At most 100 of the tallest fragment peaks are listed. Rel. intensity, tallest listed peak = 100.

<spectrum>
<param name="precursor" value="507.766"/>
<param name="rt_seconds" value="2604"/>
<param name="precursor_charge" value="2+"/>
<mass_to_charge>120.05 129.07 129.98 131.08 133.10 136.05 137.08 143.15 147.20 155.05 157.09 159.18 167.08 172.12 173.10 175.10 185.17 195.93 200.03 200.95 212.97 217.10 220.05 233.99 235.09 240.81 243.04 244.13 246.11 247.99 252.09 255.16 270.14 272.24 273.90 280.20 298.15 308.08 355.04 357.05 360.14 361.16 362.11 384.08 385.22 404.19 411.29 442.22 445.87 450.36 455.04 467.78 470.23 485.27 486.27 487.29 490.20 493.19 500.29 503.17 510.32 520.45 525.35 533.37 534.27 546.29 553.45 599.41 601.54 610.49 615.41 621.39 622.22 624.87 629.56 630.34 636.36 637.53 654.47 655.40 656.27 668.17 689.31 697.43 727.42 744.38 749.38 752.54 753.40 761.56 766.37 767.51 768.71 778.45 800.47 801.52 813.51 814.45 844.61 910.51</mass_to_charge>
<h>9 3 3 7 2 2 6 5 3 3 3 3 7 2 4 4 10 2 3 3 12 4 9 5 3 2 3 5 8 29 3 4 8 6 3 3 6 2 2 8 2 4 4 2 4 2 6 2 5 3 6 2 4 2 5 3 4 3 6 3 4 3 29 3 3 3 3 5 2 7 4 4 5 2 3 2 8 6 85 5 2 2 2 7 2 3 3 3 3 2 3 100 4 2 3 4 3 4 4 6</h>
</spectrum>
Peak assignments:
m/z 185.17: y1
m/z 220.05: a2
m/z 247.99: b2
m/z 280.20: y2-H2O
m/z 298.15: y2
m/z 361.16: b3
m/z 411.29: y3
m/z 490.20: b4
m/z 525.35: y4
m/z 636.36: y5-H2O
m/z 654.47: y5
m/z 655.40: y5 isotope
m/z 767.51: y6
m/z 910.51: y7-NH3
Matches: {"SC[Carbamidomethyl]IENILR[Label:13C(6)15N(4)]": "99%"}
Modifications: carbamidomethylation on C2 and a heavy SILAC label on R8
Molecular formula: C35[13C]6H73N9[15N]4O14S
Calculated monoisotopic mass: 1013.5203 Da
Intensity explained: 48%
Backbone bonds with an ion: 6 of 7
From protein: Inositol-3-phosphate synthase 1 (ISYNA1, Q9NPH2)
Position in protein: 484-491
Taxon: Homo sapiens
Neutral mass: 1013.517 Da
Order taken from the database: S1-C2

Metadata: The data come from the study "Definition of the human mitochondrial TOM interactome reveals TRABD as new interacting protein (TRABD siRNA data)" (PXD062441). Organism of origin: Homo sapiens. Conditions of this sample: strain: HEK293 Flp-In T-REx; material: whole cell lysate; medium: SILAC DMEM high glucose with 10% dialyzed FBS; time: 72 h after siRNA transfection; silac mix: TRABD siRNA versus non-targeting siRNA. The protein sample was treated with trypsin for digestion. These are HCD spectra acquired on Orbitrap Ascend. Low-resolution MS/MS; allow 0.5 m/z on fragment masses.